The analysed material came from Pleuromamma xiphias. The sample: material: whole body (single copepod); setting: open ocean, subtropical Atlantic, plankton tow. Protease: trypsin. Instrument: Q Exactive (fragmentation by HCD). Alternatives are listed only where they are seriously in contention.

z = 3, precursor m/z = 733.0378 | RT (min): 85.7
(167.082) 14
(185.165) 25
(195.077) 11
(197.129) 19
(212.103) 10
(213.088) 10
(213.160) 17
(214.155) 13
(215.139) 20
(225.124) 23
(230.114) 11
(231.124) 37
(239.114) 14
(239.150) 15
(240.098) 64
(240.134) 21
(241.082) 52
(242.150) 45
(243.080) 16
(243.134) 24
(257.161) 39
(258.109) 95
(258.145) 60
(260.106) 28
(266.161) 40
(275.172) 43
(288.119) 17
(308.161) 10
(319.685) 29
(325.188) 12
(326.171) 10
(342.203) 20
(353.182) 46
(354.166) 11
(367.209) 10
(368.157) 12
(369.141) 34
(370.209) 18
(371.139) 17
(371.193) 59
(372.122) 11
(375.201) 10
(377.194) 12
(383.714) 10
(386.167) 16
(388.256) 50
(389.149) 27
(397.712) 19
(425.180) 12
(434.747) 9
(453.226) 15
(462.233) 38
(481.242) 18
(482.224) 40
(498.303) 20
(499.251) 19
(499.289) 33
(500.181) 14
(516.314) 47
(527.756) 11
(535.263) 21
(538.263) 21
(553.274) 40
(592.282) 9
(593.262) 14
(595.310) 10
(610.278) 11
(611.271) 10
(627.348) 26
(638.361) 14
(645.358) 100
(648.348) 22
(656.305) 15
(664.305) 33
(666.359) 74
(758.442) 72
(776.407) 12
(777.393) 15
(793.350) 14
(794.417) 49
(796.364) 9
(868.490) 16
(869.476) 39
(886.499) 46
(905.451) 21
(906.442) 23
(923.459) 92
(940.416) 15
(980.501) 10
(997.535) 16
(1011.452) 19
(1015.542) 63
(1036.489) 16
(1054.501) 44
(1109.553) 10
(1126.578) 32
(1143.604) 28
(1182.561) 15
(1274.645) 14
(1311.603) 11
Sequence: none found
Measured neutral mass: 2196.092 Da